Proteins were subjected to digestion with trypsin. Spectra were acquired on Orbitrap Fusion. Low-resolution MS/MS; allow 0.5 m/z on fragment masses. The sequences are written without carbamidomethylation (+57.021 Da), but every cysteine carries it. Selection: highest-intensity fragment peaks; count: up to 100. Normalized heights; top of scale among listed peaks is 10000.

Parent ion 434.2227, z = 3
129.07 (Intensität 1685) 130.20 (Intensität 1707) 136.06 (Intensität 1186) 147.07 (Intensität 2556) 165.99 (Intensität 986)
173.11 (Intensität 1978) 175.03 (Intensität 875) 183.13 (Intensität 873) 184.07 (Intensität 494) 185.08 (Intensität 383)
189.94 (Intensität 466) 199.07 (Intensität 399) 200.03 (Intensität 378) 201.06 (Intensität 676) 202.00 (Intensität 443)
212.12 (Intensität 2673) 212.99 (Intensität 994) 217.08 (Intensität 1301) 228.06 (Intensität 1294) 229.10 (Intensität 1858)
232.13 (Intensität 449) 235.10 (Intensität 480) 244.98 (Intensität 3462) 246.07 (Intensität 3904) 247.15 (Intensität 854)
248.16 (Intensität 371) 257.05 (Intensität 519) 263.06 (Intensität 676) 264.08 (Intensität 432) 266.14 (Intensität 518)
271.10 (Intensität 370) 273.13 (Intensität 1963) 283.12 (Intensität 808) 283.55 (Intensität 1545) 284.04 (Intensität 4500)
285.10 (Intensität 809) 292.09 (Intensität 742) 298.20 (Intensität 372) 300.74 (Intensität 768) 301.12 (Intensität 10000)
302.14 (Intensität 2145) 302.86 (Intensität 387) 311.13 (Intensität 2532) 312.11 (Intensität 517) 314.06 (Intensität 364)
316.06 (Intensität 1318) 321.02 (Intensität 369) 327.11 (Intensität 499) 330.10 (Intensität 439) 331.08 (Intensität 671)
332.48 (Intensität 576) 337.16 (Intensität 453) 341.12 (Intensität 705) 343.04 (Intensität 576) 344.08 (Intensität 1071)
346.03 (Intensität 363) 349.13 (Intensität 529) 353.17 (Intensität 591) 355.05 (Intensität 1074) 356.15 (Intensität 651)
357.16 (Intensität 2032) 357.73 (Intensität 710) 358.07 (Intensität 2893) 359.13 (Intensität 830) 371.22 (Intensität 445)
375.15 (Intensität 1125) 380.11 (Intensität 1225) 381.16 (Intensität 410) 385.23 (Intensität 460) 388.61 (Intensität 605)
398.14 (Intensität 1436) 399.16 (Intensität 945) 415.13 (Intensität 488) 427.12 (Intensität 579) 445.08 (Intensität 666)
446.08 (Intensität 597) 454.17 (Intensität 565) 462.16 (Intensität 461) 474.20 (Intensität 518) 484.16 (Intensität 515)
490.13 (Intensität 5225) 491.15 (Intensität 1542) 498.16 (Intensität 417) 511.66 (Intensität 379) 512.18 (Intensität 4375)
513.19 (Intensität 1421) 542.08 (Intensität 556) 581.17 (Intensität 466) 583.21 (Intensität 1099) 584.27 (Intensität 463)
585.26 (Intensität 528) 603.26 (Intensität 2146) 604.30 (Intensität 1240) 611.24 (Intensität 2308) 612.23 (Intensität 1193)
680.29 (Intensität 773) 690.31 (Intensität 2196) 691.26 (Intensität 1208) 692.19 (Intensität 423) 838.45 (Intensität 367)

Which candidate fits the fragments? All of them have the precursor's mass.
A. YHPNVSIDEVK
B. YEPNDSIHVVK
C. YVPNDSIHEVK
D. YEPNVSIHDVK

Option: A; peptide: YHPNVSIDEVK.

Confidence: 0.99
Identified fragments: 129.07: y(1)-H2O+, 136.06: immonium Y, 147.07: y(1)+, 229.10: y(2)-NH3+, 246.07: y(2)+, 273.13: a(2)+, 283.12: b(2)-H2O+, 301.12: b(2)+, 357.16: y(3)-H2O+, 375.15: y(3)+, 380.11: b(3)-H2O+ or y(10)+++, 398.14: b(3)+, 490.13: y(4)+, 491.15: y(4)+ 13C, 512.18: b(4)+, 513.19: b(4)+ 13C, 603.26: y(5)+, 611.24: b(5)+, 612.23: b(5)+ 13C, 680.29: b(6)-H2O+, 690.31: y(6)+, 691.26: y(6)+ 13C